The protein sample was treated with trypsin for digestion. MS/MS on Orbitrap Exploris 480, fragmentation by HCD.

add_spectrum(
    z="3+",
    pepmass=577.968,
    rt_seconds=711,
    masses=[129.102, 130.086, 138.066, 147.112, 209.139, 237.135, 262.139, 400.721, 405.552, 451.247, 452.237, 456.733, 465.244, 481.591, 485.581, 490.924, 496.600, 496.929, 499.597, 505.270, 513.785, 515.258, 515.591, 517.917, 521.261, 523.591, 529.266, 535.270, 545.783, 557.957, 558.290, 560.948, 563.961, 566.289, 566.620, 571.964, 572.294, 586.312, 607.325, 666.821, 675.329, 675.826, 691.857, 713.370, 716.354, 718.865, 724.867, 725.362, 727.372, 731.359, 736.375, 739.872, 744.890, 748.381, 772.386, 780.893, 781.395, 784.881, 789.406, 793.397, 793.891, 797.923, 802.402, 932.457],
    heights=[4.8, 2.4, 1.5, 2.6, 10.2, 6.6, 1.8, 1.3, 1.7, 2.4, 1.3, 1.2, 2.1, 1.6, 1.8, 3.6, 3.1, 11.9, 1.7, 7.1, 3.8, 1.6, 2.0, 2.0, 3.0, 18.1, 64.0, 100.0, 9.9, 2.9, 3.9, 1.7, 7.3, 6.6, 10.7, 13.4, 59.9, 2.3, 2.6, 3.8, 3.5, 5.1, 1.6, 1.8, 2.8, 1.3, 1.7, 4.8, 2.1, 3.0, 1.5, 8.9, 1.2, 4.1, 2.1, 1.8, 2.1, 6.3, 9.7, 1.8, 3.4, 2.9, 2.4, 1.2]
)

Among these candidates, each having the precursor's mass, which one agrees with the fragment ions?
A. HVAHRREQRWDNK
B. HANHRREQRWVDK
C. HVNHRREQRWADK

Which one? C, HVNHRREQRWADK. Series b and y, matched ions: 7 for A, 5 for B and 11 for C.

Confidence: very strong, 99%
What each peak is: 129.102 y1-18, 130.086 y1-17, 147.112 y1, 209.139 a2, 237.135 b2, 262.139 y2, 400.721 b6^2+, 456.733 b7-17^2+, 465.244 b7^2+, 529.266 b8^2+, 571.964 p-18^3+, 572.294 p-17^3+, 607.325 b9^2+, 691.857 b10-17^2+, 727.372 b11-17^2+, 739.872 y11-17^2+, 748.381 y11^2+, 784.881 b12-17^2+, 789.406 y12-17^2+, 793.397 b12^2+, 797.923 y12^2+, 932.457 y7